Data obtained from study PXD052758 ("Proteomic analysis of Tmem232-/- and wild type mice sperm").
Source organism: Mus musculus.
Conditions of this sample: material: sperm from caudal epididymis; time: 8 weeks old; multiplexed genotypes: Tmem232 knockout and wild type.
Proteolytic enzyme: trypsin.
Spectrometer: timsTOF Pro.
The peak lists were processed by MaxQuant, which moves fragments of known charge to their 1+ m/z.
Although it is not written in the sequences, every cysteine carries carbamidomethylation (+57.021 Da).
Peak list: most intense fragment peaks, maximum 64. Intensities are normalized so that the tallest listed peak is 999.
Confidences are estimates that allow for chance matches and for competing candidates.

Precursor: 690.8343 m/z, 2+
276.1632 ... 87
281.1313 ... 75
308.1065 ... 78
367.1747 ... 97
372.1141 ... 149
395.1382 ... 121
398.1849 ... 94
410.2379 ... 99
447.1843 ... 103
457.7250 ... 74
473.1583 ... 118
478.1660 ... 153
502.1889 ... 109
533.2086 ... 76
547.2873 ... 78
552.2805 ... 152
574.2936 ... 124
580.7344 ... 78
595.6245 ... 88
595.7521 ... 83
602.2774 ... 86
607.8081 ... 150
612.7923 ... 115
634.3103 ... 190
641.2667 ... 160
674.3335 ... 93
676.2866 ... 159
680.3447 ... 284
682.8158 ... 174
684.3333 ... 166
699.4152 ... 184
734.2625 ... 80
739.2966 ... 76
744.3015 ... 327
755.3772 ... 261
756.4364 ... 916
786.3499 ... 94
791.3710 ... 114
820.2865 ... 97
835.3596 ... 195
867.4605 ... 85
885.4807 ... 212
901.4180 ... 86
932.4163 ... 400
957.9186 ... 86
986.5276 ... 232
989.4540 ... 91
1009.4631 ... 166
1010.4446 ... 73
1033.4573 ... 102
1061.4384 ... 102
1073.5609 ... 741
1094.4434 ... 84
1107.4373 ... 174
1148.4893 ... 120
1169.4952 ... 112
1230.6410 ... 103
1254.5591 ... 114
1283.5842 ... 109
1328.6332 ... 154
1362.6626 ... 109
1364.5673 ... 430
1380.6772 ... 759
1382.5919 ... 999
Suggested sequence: CFSTEGPNLVTR
Confidence in the match: 0.99
Modified residues: only the fixed ones; Elemental formula: C58H93N17O20S; Bond coverage: 6 of 11; Protein match: Albumin (Alb, P07724); Location: 591-602; Taxon: Mus musculus; Observed mass: 1379.654 Da; Peptide ends: one end was not made by the enzyme; Order not fixed by the main ion series: C1-F2, P7-V10, T11-R12
Annotation: 756.4364 = y7, 1073.5609 = y10, 986.5276 = y9, 885.4807 = y8, 699.4152 = y6, 395.1382 = b3, 276.1632 = y2, 867.4605 = y8-H2O, 308.1065 = b2